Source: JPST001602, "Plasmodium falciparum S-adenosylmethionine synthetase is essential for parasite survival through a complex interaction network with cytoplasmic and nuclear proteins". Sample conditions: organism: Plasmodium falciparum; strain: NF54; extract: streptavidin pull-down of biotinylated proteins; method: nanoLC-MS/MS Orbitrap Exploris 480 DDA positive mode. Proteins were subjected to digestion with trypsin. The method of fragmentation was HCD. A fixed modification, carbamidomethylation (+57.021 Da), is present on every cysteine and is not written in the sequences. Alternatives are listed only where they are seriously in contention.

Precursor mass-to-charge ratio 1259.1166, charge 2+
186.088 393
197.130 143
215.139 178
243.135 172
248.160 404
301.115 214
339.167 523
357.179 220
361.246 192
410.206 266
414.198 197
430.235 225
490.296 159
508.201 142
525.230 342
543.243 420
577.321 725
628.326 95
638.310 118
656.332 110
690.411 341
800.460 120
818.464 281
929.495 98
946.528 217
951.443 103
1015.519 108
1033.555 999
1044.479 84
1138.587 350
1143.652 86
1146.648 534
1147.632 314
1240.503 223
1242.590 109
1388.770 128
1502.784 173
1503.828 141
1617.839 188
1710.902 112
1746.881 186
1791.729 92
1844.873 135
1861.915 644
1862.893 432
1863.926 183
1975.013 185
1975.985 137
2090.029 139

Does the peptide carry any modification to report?
The answer is no.

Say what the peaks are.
[(248.160, "y2"), (361.246, "y3"), (490.296, "y4"), (577.321, "y5"), (690.411, "y6"), (818.464, "y7"), (946.528, "y8"), (1033.555, "y9"), (1146.648, "y10"), (1388.770, "y12"), (1617.839, "y14"), (1746.881, "y15"), (1861.915, "y16"), (1975.013, "y17"), (2090.029, "y18"), (243.135, "b2"), (357.179, "b3"), (543.243, "b5"), (656.332, "b6"), (800.460, "y7-H2O"), (929.495, "y8-NH3"), (1844.873, "y16-NH3"), (339.167, "b3-H2O"), (410.206, "b4-H2O"), (525.230, "b5-H2O"), (638.310, "b6-H2O"), (1240.503, "b11-H2O"), (215.139, "a2"), (186.088, "internal NA"), (301.115, "internal NAD"), (414.198, "internal LNAD")]

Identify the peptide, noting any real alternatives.
ELNADIDEDNELLSQQLSEITK (high)

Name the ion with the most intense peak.
The peak at m/z 1033.555 comes from y9, that is, the last 9 residues (SQQLSEITK), charge 1+.

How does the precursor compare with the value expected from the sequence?
theoretical_mz=1259.1138; error=+2.3 ppm.